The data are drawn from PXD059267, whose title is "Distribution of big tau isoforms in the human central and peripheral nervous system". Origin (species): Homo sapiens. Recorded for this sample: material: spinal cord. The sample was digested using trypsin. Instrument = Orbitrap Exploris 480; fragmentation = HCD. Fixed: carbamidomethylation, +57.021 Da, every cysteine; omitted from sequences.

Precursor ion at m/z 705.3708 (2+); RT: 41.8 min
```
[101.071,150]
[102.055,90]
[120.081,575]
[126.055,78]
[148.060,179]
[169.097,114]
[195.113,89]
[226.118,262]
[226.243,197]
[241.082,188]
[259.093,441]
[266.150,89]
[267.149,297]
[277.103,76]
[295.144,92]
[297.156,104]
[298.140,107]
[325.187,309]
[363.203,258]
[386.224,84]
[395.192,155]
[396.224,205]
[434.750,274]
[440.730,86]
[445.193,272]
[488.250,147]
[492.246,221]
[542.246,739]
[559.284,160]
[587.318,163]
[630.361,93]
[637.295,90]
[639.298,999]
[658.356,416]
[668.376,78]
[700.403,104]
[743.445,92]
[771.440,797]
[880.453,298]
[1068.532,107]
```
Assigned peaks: 148.060: y1; 277.103: y2; 445.193: y4; 542.246: y5; 639.298: y6; 169.097: b2; 297.156: b3; 396.224: b4; 559.284: b5; 658.356: b6; 771.440: b7; 259.093: y2-H2O; 630.361: a6; 743.445: a7; 195.113: internal PP; 226.118: internal PQ; 266.150: internal PPA; 298.140: internal PAE; 325.187: internal PQV; 363.203: internal PPPA; 395.192: internal PPAE; 488.250: internal PQVY; 492.246: internal PPPAE; 587.318: internal PQVYV; 700.403: internal PQVYVL; 101.071: Imm-Q; 102.055: Imm-E
Top candidate: APQVYVLPPPAEE (99%)
Mods: none | Calculated mass: 1408.7238 Da | Error: +2.3 ppm | Cleavages seen: 10 of 12 | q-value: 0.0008 | Precursor neutral mass: 1408.727 Da | Cleavage: one end was not made by the enzyme | Residues the ladder does not order: A1-P2, P10-A11